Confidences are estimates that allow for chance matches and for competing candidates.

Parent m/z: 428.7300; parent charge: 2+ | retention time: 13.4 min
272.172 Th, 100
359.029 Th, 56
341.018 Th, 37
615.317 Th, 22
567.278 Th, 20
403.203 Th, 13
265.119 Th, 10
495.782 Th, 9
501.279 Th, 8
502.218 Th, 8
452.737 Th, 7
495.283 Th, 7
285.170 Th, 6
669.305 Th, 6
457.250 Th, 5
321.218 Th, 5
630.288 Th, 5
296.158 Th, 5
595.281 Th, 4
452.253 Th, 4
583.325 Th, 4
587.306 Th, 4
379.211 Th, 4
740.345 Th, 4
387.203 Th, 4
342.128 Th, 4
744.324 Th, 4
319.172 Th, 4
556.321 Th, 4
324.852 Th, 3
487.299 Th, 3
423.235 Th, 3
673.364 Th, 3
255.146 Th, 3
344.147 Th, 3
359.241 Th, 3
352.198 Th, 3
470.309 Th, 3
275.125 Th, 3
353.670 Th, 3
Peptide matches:
1) QIIDDPR - confident
Modified residues: none; Calculated mass: 855.4450 Da; Precursor mass error: +0.5 ppm; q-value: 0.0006; Protein match: DnaK family protein (MXAN_5159, Q1D211); Residues: 60-66; Species: Myxococcus xanthus; Observed mass: 855.445 Da; Residues whose order the peaks leave open: Q1-I2, P6-R7
Annotated peaks:
y2 272.172
y5 615.317
b5-H2O 567.278
y4 502.218
b4-H2O 452.253
y3 387.203
y2-NH3 255.146
int(IDD) 344.147

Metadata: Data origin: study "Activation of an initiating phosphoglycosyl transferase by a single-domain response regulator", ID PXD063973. Organism of origin: Myxococcus xanthus DK 1622. The study asks how the phosphorylated single-domain response regulator EpsW activates exopolysaccharide biosynthesis in Myxococcus xanthus. It compares whole-cell proteomes of an epsW deletion mutant and wild type, and uses MiniTurbo proximity labelling (mTurbo-EpsW versus an sfGFP-mTurbo control) in wild type, difE and difD difG mutant backgrounds to find EpsW interaction partners. Sample details: strain: DK1622 background; material: cells. The peptides come from proteins digested with trypsin. Recorded with HCD fragmentation (instrument: Orbitrap Exploris 480).